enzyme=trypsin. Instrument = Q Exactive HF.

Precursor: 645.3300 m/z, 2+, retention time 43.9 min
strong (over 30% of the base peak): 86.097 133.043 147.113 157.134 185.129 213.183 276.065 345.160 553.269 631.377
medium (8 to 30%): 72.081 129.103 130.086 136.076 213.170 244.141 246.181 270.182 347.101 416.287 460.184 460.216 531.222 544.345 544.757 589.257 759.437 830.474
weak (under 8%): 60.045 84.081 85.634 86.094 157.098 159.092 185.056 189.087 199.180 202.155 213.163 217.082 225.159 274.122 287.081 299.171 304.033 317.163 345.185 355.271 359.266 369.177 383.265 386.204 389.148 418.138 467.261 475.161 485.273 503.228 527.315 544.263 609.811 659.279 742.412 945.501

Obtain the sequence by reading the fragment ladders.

Precursor record: m/z 645.3300 | charge 2+ | neutral mass 1288.645 Da.

y ions read from the C-terminal end; the starting point is water plus a proton (19.018):
y1 147.113: +128.095 = K
y2 246.181: +99.068 = V
y3 359.266: +113.085 = L/I
y4 416.287: +57.021 = G
y5 544.345: +128.058 = Q
y6 631.377: +87.032 = S
y7 759.437: +128.060 = Q
y8 830.474: +71.037 = A
y9 945.501: +115.027 = D
What is left from the last y ion to MH+: 344.15 = a gap, not read here

b series, N-terminal end first, starting from the mass of a proton (1.007):
b2 185.129: +184.122 = a gap (could be A + L/I, in either order)
b3 345.160: +160.031 = C(+57.02)
b4 460.184: +115.024 = D
b5 531.222: +71.038 = A
b6 659.279: +128.057 = Q

Sequence with mass gaps: (184.122 Da)C(cam)DAQSQGLVK. Leu and Ile weigh the same, so both are written L.

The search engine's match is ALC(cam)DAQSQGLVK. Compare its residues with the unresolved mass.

- AL: calculated 184.121, observed 184.122
The peptide's calculated mass is 1288.645 Da.

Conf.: 99%
Matched peaks: 60.045 is immonium S, 72.081 is immonium V, 84.081 is immonium K-NH3, 86.097 is immonium L/I, 129.103 is y1-H2O, 130.086 is y1-NH3, 133.043 is immonium C(cam), 147.113 is y1, 157.134 is a2, 185.129 is b2, 246.181 is y2, 270.182 is GLV internal, 274.122 is LC(cam) internal, 276.065 is C(cam)D internal, 299.171 is QGL internal, 317.163 is a3, 345.160 is b3, 347.101 is C(cam)DA internal, 359.266 is y3, 386.204 is SQGL internal, 389.148 is LC(cam)D internal, 416.287 is y4, 460.184 is b4, 475.161 is C(cam)DAQ internal, 503.228 is a5, 527.315 is y5-NH3, 531.222 is b5, 544.263 is y10-H2O^2+, 544.345 is y5, 544.757 is y10-NH3^2+, 553.269 is y10^2+, 609.811 is y11^2+, 631.377 is y6, 659.279 is b6, 742.412 is y7-NH3, 759.437 is y7, 830.474 is y8, 945.501 is y9